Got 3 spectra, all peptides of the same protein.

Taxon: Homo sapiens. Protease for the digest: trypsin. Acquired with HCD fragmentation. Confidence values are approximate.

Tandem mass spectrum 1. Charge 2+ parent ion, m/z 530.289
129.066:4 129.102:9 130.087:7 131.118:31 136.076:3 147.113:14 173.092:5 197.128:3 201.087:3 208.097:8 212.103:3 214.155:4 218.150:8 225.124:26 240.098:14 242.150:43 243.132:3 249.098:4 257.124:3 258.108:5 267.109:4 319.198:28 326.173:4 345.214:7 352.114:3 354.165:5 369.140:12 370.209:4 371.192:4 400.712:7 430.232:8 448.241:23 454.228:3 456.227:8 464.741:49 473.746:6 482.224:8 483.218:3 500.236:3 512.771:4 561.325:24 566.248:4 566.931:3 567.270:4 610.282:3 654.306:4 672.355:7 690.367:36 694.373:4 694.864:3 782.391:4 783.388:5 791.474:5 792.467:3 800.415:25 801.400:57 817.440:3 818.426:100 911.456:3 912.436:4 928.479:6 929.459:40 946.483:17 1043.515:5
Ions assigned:
y1-H2O: 129.102
y1-NH3: 130.087
y1: 147.113
TA internal: 173.092
a2: 214.155
y2: 218.150
b2-NH3: 225.124
QE-H2O internal: 240.098
b2: 242.150
EL internal: 243.132
QQ internal: 257.124
QE internal: 258.108
y3: 319.198
b3: 370.209
QEL internal: 371.192
y7-H2O++: 400.712
y4-H2O: 430.232
y4: 448.241
y8-H2O++: 464.741
y8++: 473.746
b4-NH3: 482.224
QELQ[+0.9840] internal: 500.236
y5: 561.325
y6-H2O: 672.355
y6: 690.367
y7-H2O: 800.415
y7-NH3: 801.400
y7: 818.426
y8-H2O: 928.479
y8-NH3: 929.459
y8: 946.483
ID: IQQELQ[+0.9840]TAK - 99%

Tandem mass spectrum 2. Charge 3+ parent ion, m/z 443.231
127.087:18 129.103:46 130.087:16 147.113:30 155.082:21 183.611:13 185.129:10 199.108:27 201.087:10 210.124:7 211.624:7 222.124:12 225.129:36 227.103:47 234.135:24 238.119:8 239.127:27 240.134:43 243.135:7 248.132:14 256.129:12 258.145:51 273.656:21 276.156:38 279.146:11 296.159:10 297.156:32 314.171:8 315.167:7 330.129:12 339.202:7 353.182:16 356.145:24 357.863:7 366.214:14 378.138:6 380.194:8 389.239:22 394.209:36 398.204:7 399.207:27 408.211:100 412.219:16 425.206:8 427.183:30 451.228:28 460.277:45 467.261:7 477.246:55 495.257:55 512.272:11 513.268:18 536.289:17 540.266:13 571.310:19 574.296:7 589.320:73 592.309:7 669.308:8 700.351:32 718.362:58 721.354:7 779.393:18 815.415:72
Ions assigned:
GP-CO internal: 127.087
y1-H2O: 129.103
y1-NH3: 130.087
y1: 147.113
GP internal: 155.082
AI internal: 185.129
PT internal: 199.108
EA internal: 201.087
PE internal: 227.103
GPT-H2O internal: 238.119
b2-H2O: 240.134
IQ[+0.9840] internal: 243.135
b5-H2O++: 248.132
GPT internal: 256.129
b2: 258.145
y2: 276.156
PTP internal: 296.159
b3-H2O: 297.156
EAI internal: 314.171
b3: 315.167
EEA internal: 330.129
GPTP internal: 353.182
PEE internal: 356.145
y3: 389.239
b4-H2O: 394.209
y7-H2O++: 399.207
y7++: 408.211
b4: 412.219
PTPE internal: 425.206
PEEA internal: 427.183
y4: 460.277
b5-H2O: 495.257
b5: 513.268
PEEAI internal: 540.266
y5-H2O: 571.310
y5: 589.320
b6-H2O: 592.309
PEEAIQ[+0.9840] internal: 669.308
y6-H2O: 700.351
y6: 718.362
b7-H2O: 721.354
y7: 815.415
ID: EKGPTPEEAIQ[+0.9840]K - 99%

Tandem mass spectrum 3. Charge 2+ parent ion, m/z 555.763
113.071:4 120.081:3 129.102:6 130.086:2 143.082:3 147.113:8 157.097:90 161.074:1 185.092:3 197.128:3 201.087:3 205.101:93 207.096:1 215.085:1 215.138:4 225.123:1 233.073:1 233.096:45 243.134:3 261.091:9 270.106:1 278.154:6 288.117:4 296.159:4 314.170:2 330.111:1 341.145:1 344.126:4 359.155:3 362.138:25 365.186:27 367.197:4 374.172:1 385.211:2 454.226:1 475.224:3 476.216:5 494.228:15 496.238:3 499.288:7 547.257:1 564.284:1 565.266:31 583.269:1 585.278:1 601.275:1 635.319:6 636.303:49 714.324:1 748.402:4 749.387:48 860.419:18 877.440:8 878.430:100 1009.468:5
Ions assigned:
y1-H2O: 129.102
y1-NH3: 130.086
AA internal: 143.082
y1: 147.113
AQ[+0.9840] internal: 201.087
a2: 205.101
b2-H2O: 215.085
EL-CO internal: 215.138
EL-H2O internal: 225.123
b2: 233.096
EL internal: 243.134
ME internal: 261.091
y2: 278.154
AQ[+0.9840]S internal: 288.117
ELA-H2O internal: 296.159
ELA internal: 314.170
b3-H2O: 344.126
AAQ[+0.9840]S internal: 359.155
b3: 362.138
y3: 365.186
MEL internal: 374.172
ELAA internal: 385.211
b4: 475.224
y4-H2O: 476.216
y4: 494.228
y9-H2O++: 496.238
y5: 565.266
y6: 636.303
y7: 749.387
y8-H2O: 860.419
y8: 878.430
y9: 1009.468
ID: TMELAAQ[+0.9840]SMK - 99%

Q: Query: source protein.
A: Charged multivesicular body protein 4a (CHMP4A, Q9BY43).

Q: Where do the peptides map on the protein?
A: EKGPTPEEAIQK (14-25), IQQELQTAK (44-52), TMELAAQSMK (105-114).

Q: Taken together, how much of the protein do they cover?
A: The peptides include 31 of the 222 residues of the protein (14%).